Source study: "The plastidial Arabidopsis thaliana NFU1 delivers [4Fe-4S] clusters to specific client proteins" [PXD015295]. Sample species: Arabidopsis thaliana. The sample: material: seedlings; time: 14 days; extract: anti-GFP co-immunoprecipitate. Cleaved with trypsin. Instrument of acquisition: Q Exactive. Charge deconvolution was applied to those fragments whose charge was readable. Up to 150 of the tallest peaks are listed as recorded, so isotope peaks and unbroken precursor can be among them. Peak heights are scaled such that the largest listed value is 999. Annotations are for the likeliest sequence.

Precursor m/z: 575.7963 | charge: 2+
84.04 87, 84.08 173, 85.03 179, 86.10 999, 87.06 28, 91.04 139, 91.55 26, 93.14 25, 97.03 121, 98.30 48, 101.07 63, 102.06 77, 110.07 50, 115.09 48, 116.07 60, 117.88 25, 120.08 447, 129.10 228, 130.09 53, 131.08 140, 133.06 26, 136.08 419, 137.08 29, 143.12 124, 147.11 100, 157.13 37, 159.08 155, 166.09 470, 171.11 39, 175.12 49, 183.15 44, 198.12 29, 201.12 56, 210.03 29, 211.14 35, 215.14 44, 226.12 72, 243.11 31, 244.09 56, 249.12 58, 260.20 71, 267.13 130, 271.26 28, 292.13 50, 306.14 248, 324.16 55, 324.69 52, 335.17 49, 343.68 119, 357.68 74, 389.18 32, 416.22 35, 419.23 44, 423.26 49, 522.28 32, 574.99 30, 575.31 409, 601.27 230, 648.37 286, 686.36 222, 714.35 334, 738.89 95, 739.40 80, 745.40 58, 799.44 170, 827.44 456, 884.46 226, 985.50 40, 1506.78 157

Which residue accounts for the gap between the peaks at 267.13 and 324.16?
Subtraction gives 57.03, which matches the residue mass of glycine (G) (57.02).

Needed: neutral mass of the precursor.
1149.578 Da, i.e. (m/z − 1.00728) × 2.

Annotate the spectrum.
86.10 L/I immonium
166.09 y1
827.44 b7
120.08 F immonium
714.35 b6
306.14 y3-H2O
601.27 b5
884.46 b8
686.36 a6
799.44 a7
159.08 internal-GT
131.08 internal-GT-CO
267.13 y2
143.12 internal-LG-CO
357.68 b6(2+)
249.12 y2-H2O
324.16 y3
419.23 y4-H2O
985.50 b9
171.11 internal-LG
87.06 N immonium

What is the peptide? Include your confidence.
TRDNNLLGTF 99%

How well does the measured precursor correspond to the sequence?
Expected m/z 575.7962; deviation +0.2 ppm.

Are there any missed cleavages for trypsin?
The enzyme failed to cut after R2, giving a count of 1.

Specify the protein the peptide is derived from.
Heat shock 70 kDa protein 5 (HSP70-5, Q9S9N1), residues 455 to 464 (not unique: other genes encoding it, 1).

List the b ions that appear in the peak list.
b5, b6, b7, b8 and b9.